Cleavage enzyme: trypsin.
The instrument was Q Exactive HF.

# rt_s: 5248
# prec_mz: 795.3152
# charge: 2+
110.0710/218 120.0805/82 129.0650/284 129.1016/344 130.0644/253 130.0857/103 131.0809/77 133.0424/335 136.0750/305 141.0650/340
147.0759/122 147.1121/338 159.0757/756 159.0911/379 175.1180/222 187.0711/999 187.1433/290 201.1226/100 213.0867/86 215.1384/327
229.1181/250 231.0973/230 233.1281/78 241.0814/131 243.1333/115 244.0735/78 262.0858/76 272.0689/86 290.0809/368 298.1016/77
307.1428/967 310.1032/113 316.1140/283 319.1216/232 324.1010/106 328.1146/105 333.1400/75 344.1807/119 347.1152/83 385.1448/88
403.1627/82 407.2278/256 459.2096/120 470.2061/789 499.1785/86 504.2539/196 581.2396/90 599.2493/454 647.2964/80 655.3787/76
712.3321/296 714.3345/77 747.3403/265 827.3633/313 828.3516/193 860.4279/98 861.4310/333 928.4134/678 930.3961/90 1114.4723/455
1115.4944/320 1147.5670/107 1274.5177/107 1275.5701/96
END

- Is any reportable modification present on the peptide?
  Modified: yes (carbamidomethylation on C4 and carbamidomethylation on C11).

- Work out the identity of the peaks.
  {"187.07": "b2", "307.14": "y2", "470.21": "y3", "159.08": "a2", "928.41": "y7", "599.25": "y4", "159.09": "immonium W", "290.08": "internal EC[Carbamidomethyl]", "129.10": "y1-18", "147.11": "y1", "133.04": "immonium C(cam)", "215.14": "internal LE-28", "827.36": "y6", "136.08": "immonium Y", "712.33": "y5", "316.11": "b3", "229.12": "internal DL", "319.12": "internal C[Carbamidomethyl]W-28", "459.21": "internal TDLE", "243.13": "internal LE", "1274.52": "y9", "324.10": "internal YC[Carbamidomethyl]", "130.09": "y1-17", "201.12": "internal DL-28", "581.24": "y4-18", "272.07": "internal EC[Carbamidomethyl]-18", "347.12": "internal C[Carbamidomethyl]W", "403.16": "internal WTD", "298.10": "b3-18", "262.09": "internal EC[Carbamidomethyl]-28"}

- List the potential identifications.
  GEEC[Carbamidomethyl]WTDLEYC[Carbamidomethyl]K
Estimated confidence: 99%